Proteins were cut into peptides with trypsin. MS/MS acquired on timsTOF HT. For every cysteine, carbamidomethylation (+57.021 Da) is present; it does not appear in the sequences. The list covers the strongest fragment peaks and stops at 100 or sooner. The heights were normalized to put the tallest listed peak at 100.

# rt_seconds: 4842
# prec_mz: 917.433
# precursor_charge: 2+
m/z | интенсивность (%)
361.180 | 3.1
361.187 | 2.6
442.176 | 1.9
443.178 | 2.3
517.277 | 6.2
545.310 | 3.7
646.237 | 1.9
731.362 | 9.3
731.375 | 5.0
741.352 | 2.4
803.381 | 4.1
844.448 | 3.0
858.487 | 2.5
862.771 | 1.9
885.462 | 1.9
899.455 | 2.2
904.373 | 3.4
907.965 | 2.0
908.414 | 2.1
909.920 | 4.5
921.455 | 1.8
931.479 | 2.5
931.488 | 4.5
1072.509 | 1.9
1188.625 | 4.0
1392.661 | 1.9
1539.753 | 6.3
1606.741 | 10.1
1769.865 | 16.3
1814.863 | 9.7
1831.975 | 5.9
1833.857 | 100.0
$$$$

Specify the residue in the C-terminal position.
It is arginine (R).

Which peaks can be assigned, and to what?
  361.18 y3 +GER
  545.31 y5 +LA
  731.36 y7 +GE
  844.45 y8 +L
  931.49 y9 +S
  1188.63 y12 +GSL
  1392.66 y14 +GM[+15.9949]
  1539.75 y15 +F
  442.18 b3 +M[+15.9949]FF
  646.24 b5 +GM[+15.9949]
  908.41 parent-H2O++
  1833.86 parent

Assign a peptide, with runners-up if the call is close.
{"M[+15.9949]FFGM[+15.9949]GSLSLGELAGER": 0.99}

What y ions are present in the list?
y3, y5, y7, y8, y9, y12, y14 and y15.

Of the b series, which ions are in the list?
b3 and b5.

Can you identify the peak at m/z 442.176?
That's b3 at m/z 442.176, in other words the first 3 residues (MFF), charge 1+.